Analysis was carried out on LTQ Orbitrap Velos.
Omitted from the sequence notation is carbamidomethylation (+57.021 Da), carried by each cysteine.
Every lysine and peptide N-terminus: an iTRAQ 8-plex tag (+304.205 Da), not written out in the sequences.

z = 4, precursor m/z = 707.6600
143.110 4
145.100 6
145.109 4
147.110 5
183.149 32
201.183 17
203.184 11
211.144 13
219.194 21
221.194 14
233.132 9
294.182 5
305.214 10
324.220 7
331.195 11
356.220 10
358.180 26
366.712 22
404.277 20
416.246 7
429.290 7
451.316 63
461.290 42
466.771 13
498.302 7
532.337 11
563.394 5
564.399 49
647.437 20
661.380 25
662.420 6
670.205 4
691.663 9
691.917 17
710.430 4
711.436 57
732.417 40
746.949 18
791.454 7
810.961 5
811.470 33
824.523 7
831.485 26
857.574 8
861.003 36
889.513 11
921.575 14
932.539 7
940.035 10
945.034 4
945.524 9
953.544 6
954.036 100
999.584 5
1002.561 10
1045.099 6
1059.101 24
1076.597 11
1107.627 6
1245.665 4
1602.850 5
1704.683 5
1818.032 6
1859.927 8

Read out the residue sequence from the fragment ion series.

The precursor is at m/z 707.6600, its charge is 4+, and its neutral mass is 2826.611 Da.

y series read C-terminus first; origin at water plus a proton (19.018):
y1 451.316: +432.298 = K(+304.21)
y2 564.399: +113.083 = L/I
y3 711.436: +147.037 = M(+15.99)
y4 824.523: +113.087 = L/I
y5 921.575: +97.052 = P
y7 1107.627: +186.052 = possibly A + D, or E + G (order not shown)
Last y ion to MH+: 1719.99 = a gap that this step does not resolve

b series, read from the N-terminus, beginning at a proton (1.007):
b1 404.277: +403.270 = V with the terminal +304.21
b2 532.337: +128.060 = Q
b3 661.380: +129.043 = E
b4 732.417: +71.037 = A
b5 831.485: +99.068 = V
b6 932.539: +101.054 = T

b 932.539 plus y 1107.627 differs from the neutral mass plus two protons by 788.46 = a gap that this step does not resolve

So far the sequence reads VQEAVT<gap 788.46><gap 186.052>PLM[+15.9949]LK, with masses in place of the unread parts. L stands for leucine or isoleucine, which have the same mass.

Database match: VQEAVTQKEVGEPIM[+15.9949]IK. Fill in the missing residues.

QK[+304.2054]EV weighs 788.470, for the gap of 788.46.
GE weighs 186.064, for the gap of 186.052.
Its calculated mass is 2826.629 Da, and the precursor gives 2826.611.

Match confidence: very strong, 99%
Ions assigned: 451.316 y1 +K, 564.399 y2 +I, 711.436 y3 +M[+15.9949], 356.220 y3++, 824.523 y4 +I, 921.575 y5 +P, 461.290 y5++, 1107.627 y7 +GE, 404.277 b1 +V, 532.337 b2 +Q, 661.380 b3 +E, 732.417 b4 +A, 831.485 b5 +V, 932.539 b6 +T, 746.949 b8++ +QK, 811.470 b9++ +E, 861.003 b10++ +V, 889.513 b11++ +G, 954.036 b12++ +E, 1002.561 b13++ +P, 1059.101 b14++ +I, 647.437 y3-CH4SO, 324.220 y3-CH4SO++, 857.574 y5-CH4SO, 429.290 y5-CH4SO++, 940.035 y11-NH3++, 945.034 b12-H2O++, 945.524 b12-NH3++, 691.663 prec-CH4SO++++, 183.149 internal-PI-CO, 211.144 internal-PI, 358.180 internal-PIM[+15.9949], 662.420 internal-TQK, 791.454 internal-TQKE, 305.214 cleaved tag, 691.917 prec-CH4SO++++ isotope